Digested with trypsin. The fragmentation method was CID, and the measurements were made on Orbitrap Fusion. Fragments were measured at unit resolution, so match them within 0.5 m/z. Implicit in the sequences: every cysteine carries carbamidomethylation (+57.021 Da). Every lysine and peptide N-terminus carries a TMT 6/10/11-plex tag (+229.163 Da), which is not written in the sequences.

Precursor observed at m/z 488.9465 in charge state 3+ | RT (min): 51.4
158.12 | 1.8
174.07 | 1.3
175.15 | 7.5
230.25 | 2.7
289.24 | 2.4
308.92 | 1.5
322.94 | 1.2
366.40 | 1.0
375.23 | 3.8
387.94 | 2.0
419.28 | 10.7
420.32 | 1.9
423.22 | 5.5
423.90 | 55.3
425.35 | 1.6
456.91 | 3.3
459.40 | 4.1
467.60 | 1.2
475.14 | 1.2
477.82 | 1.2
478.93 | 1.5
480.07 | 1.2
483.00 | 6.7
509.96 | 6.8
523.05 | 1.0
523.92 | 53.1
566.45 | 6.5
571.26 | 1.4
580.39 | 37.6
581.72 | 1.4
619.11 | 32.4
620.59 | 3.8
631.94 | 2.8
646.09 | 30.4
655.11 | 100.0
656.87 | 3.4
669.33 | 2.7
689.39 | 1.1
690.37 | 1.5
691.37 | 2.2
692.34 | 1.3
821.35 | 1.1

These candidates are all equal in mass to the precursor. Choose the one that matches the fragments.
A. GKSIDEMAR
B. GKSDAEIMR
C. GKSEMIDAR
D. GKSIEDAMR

B, namely GKSDAEIMR. The number of matched b and y ions is 7 for A, 11 for B, 5 for C and 7 for D.

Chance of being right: 99%
Fragment assignments: 175.15 y1 +R, 419.28 y3 +IM, 619.11 y5 +AE, 423.90 b4 2+, 459.40 b5 2+ +A, 523.92 b6 2+ +E, 580.39 b7 2+ +I, 646.09 b8 2+ +M, 289.24 y2-NH3, 483.00 parent-H2O 3+, 420.32 y3 13C